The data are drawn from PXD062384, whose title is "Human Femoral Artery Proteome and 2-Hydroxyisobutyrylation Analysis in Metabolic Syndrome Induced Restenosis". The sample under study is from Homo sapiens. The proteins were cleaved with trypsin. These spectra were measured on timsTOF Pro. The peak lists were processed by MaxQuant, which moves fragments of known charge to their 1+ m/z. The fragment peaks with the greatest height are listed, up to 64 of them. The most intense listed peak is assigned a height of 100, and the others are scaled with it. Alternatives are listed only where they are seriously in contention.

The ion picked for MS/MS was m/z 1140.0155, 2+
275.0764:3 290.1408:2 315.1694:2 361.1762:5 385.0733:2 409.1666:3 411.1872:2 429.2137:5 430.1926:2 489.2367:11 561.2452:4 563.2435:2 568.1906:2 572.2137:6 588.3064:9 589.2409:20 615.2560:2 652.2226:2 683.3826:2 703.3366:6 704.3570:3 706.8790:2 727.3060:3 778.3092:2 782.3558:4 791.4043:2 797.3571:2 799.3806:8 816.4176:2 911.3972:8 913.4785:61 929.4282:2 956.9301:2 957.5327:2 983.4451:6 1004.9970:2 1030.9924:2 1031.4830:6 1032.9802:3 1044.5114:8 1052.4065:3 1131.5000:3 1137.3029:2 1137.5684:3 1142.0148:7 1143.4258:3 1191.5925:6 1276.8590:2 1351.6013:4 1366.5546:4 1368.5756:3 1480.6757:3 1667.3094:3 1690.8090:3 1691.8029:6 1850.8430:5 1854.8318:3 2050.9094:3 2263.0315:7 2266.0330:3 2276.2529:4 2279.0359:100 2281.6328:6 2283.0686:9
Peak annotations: 290.14 (y2), 315.17 (b3), 361.18 (y3), 429.21 (b4), 489.24 (y4), 561.25 (a5), 568.19 (internal EC[Carbamidomethyl]FM), 572.21 (b5-NH3), 588.31 (y5), 589.24 (b5), 703.34 (y6), 782.36 (b7-NH3), 799.38 (b7), 816.42 (y7), 911.40 (b8-NH3), 913.48 (y8), 1044.51 (y9), 1131.50 (prec-NH3²⁺), 1191.59 (y10), 1351.60 (y11), 1366.55 (b11), 1480.68 (y12), 1690.81 (y14), 1850.84 (y15), 2279.04 (prec)
Assignment: TNVNC[Carbamidomethyl]PIEC[Carbamidomethyl]FMPLDVQADR - 99%
Modified residues: carbamidomethylation on C5 and carbamidomethylation on C9
Calculated mass: 2278.0181 Da
Precursor error: -0.7 ppm
Matched intensity: 70%
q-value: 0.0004
Protein: Fibronectin (FN1, P02751)
Taxon: Homo sapiens
Precursor neutral mass: 2278.016 Da